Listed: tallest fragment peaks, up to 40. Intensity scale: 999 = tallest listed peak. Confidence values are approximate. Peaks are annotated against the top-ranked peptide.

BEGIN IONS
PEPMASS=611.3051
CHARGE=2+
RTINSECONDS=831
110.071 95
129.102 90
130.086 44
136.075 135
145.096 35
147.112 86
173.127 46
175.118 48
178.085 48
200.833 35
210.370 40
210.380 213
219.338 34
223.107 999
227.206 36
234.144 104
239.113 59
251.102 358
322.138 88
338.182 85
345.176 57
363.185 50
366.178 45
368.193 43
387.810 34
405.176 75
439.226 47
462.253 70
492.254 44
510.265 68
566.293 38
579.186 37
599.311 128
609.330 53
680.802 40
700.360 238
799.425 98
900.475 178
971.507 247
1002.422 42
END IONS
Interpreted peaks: 147.112 y1, 234.144 y2, 363.185 y3, 462.253 y4, 599.311 y5, 700.360 y6, 799.425 y7, 900.475 y8, 971.507 y9, 251.102 b2, 322.138 b3, 129.102 y1-H2O, 130.086 y1-NH3, 345.176 y3-H2O, 405.176 b4-H2O, 223.107 a2, 239.113 int TH, 338.182 int VTH, 366.178 int HVE, 439.226 int TVTH, 110.071 imm H, 136.075 imm Y
Candidate peptides:
  SYATVTHVESK | 0.99
Chemical formula: C53H84N14O19; Monoisotopic mass: 1220.6037 Da; Precursor error: -6.6 ppm; Matched intensity: 78%; Bonds covered: 9 of 10; Protein match: Tight junction protein ZO-1-like isoform X1 (LOC116307187, A0A6P8J083); Residues the ladder does not order: S1-Y2

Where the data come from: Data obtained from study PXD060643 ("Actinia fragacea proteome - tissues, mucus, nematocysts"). Sample from Actinia fragacea. Sample conditions: extract: SDT buffer protein extract, trypsin digest. Proteolysis: trypsin. Instrument used: Q Exactive HF. Fragmentation used: HCD.